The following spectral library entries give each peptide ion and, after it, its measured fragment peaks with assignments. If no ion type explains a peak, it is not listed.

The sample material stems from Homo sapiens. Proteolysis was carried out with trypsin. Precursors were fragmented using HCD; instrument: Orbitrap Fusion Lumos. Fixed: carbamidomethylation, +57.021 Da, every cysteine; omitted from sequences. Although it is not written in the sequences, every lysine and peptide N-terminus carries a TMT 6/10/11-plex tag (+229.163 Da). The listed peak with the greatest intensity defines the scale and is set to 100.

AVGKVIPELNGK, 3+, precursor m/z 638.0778
  x:230.169 ab:65 ann:whole tag
  x:273.211 ab:8 ann:a1
  x:301.206 ab:18 ann:b1
  x:376.276 ab:24 ann:y1
  x:400.275 ab:14 ann:b2
  x:407.782 ab:16 ann:b4^2
  x:433.297 ab:45 ann:y2
  x:457.316 ab:77 ann:b5^2
  x:513.858 ab:99 ann:b6^2
  x:547.343 ab:20 ann:y3
  x:626.908 ab:19 ann:b8^2
  x:627.410 ab:23 ann:b8^2+i
  x:632.410 ab:11 ann:precursor-NH3^3
  x:660.426 ab:26 ann:y4
  x:789.466 ab:9 ann:y5
  x:806.514 ab:6 ann:y11^2
  x:814.562 ab:6 ann:b4
  x:886.521 ab:100 ann:y6
  x:913.628 ab:13 ann:b5
  x:999.606 ab:10 ann:y7
  x:1026.708 ab:11 ann:b6
Confidence: firm

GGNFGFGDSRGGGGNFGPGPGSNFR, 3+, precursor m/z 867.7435
  x:120.080 ab:29 ann:imm. F
  x:158.092 ab:7 ann:y1-NH3
  x:175.118 ab:34 ann:y1
  x:230.170 ab:32 ann:whole tag
  x:287.191 ab:8 ann:b1
  x:305.160 ab:6 ann:y2-NH3
  x:309.155 ab:6 ann:int. GPGP
  x:416.210 ab:11 ann:y8^2
  x:436.230 ab:7 ann:y3
  x:458.257 ab:18 ann:b3
  x:506.239 ab:10 ann:y4-NH3
  x:523.260 ab:6 ann:y4
  x:577.327 ab:12 ann:a4
  x:605.326 ab:11 ann:b4
  x:612.801 ab:11 ann:b10^2
  x:660.307 ab:7 ann:y6-NH3
  x:662.344 ab:28 ann:b5
  x:677.339 ab:18 ann:y6
  x:734.354 ab:11 ann:y7
  x:783.867 ab:18 ann:b15^2
  x:784.365 ab:25 ann:b15^2+i
  x:802.385 ab:11 ann:y17-NH3^2
  x:809.416 ab:14 ann:b6
  x:810.886 ab:64 ann:y17^2
  x:811.386 ab:100 ann:y17^2+i
  x:814.383 ab:10 ann:y8-NH3
  x:831.410 ab:24 ann:y8
  x:857.402 ab:11 ann:b16^2
  x:857.898 ab:19 ann:b16^2+i
  x:862.075 ab:29 ann:precursor-NH3^3
  x:885.916 ab:30 ann:b17^2
  x:888.435 ab:36 ann:y9
  x:962.956 ab:13 ann:b19^2
  x:963.449 ab:34 ann:b8-H2O
  x:981.462 ab:44 ann:b8
  x:1035.495 ab:14 ann:y10
  x:1149.534 ab:15 ann:y11
  x:1214.040 ab:19 ann:b24^2
  x:1321.603 ab:7 ann:b12-NH3
  x:1377.617 ab:19 ann:y15
Confidence: firm